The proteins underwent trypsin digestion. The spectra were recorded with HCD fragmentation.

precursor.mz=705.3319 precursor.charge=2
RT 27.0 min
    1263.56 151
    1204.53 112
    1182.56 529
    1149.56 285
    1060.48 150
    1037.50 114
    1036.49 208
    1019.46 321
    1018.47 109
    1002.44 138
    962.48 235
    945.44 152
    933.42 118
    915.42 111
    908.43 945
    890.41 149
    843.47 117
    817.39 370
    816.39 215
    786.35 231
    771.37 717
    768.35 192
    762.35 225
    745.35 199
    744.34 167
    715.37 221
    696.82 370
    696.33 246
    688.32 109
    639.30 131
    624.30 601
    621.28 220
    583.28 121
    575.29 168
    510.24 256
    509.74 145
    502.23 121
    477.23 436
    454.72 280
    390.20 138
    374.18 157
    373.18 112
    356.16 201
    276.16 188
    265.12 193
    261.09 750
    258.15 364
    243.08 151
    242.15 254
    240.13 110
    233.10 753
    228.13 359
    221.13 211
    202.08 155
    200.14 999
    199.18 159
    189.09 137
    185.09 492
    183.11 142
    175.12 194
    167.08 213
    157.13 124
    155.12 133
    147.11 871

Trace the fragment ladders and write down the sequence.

The neutral mass of the precursor (m/z 705.3319, 2+) is 1408.649 Da.

For the y series, read from the C-terminus and start from water plus a proton (19.018):
y1 147.11: +128.09 = K
y2 276.16: +129.05 = E
y3 390.20: +114.04 = N
y4 477.23: +87.03 = S
y5 624.30: +147.07 = F
y6 771.37: +147.07 = F
y7 908.43: +137.06 = H
y8 1036.49: +128.06 = Q
y9 1149.56: +113.07 = L/I
Last y ion to MH+: 260.10 = a gap that could be E + M, or P + Y

Start at 1.007 (a proton) and follow the b series from the N-terminus:
b2 261.09: +260.08 = a gap that could be E + M
b3 374.18: +113.09 = L/I
b4 502.23: +128.05 = Q
b5 639.30: +137.07 = H
b6 786.35: +147.05 = F
b7 933.42: +147.07 = F
b 1263.56: +330.14 = a gap, left open
MH+ less water exceeds the last b ion by 128.09, corresponding to K

These singly charged ions give only part of the sequence: [260.08 Da]LQHFFSNEK. Leu and Ile weigh the same, so both are written L.

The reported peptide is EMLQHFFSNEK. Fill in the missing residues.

- EM: calculated 260.083, observed 260.08
Calculated mass 1408.645 Da; observed 1408.649 Da.

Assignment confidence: 99%
Marked peaks:
- y1+, 147.11
- internal SN, 202.08
- a2+, 233.10
- internal LQ, 242.15
- b2-H2O+, 243.08
- y2-H2O+, 258.15
- b2+, 261.09
- y2+, 276.16
- b3-H2O+, 356.16
- b3+, 374.18
- y3+, 390.20
- y7++, 454.72
- y4+, 477.23
- b4+, 502.23
- y8-H2O++, 509.74
- y8-NH3++, 510.24
- y9++, 575.29
- b5-H2O+, 621.28
- y5+, 624.30
- b5+, 639.30
- p-H2O++, 696.33
- p-NH3++, 696.82
- b6-H2O+, 768.35
- y6+, 771.37
- b6+, 786.35
- y7-H2O+, 890.41
- y7+, 908.43
- b7-H2O+, 915.42
- b7+, 933.42
- b8-H2O+, 1002.44
- y8-H2O+, 1018.47
- y8-NH3+, 1019.46
- y8+, 1036.49
- y9+, 1149.56
- b10+, 1263.56